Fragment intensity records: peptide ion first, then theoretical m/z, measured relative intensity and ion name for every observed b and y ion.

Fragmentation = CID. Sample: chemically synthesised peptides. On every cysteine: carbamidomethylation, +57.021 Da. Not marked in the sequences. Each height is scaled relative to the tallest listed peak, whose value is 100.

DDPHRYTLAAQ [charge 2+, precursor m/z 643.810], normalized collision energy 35
218.114(2) y2
289.151(2) y3
402.235(2) y4
411.727(1) y7^2+
443.196(4) b7^2+
465.173(4) b4
480.257(3) y8^2+
499.738(19) b8^2+
503.282(2) y5
528.783(96) y9^2+
535.257(88) b9^2+
570.775(100) b10^2+
586.296(10) y10^2+
621.274(23) b5
666.346(1) y6
784.337(5) b6
822.447(5) y7
885.385(8) b7
959.506(1) y8
998.469(17) b8
1069.506(12) b9
1140.543(12) b10

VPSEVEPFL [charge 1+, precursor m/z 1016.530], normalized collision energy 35
376.223(11) y3
413.203(19) b4
505.266(7) y4
512.271(12) b5
641.314(100) b6
738.367(5) b7
820.409(1) y7
885.435(21) b8
917.461(7) y8

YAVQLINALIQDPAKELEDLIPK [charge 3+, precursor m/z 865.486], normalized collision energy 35
334.176(3) b3
462.235(4) b4
470.334(3) y4
575.319(10) b5
585.361(2) y5
626.861(9) y11^2+
684.374(12) y12^2+
688.403(6) b6
714.403(2) y6
748.404(20) y13^2+
802.446(2) b7
804.946(19) y14^2+
827.487(2) y7
873.483(1) b8
897.006(16) y16^2+
954.028(69) y17^2+
956.530(3) y8
986.567(3) b9
1005.549(1) b18^2+
1010.570(100) y18^2+
1063.062(3) b19^2+
1067.112(80) y19^2+
1099.651(4) b10
1119.604(4) b20^2+
1131.141(73) y20^2+
1176.146(2) b21^2+
1180.675(39) y21^2+
1216.194(6) y22^2+
1227.710(3) b11
1252.715(4) y11
1342.737(2) b12

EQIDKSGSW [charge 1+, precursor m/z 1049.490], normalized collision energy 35
371.193(10) b3
436.183(5) y4
486.219(10) b4
564.278(95) y5
614.314(23) b5
679.305(84) y6
701.346(72) b6
758.368(43) b7
792.389(74) y7
845.400(100) b8
920.447(29) y8

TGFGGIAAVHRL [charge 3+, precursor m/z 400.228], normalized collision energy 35
159.076(8) b2
262.669(2) y4^2+
288.203(2) y2
298.187(2) y5^2+
306.145(5) b3
333.706(4) y6^2+
363.166(3) b4
390.248(2) y7^2+
418.759(5) y8^2+
425.262(5) y3
447.269(39) y9^2+
520.804(100) y10^2+
524.330(3) y4
549.314(20) y11^2+
595.367(2) y5
666.405(2) y6

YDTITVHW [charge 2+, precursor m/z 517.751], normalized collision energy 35
205.097(22) y1
279.098(58) b2
342.156(22) y2
378.706(4) y6^2+
380.145(25) b3
415.706(6) b7^2+
436.219(1) y7^2+
441.224(18) y3
493.229(15) b4
542.272(94) y4
594.277(5) b5
655.356(29) y5
693.345(4) b6
756.404(100) y6
830.404(28) b7
871.431(9) y7

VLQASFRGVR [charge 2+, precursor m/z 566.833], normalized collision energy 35
175.119(34) y1
213.160(18) b2
274.187(5) y2
317.693(2) y5^2+
331.209(41) y3
341.218(32) b3
361.209(5) y6^2+
396.727(16) y7^2+
401.732(5) b7^2+
412.255(9) b4
430.243(5) b8^2+
460.757(64) y8^2+
479.777(11) b9^2+
487.310(9) y4
499.287(14) b5
517.299(50) y9^2+
634.378(9) y5
646.356(7) b6
721.410(18) y6
792.448(25) y7
802.457(32) b7
859.478(11) b8
920.506(14) y8
958.547(100) b9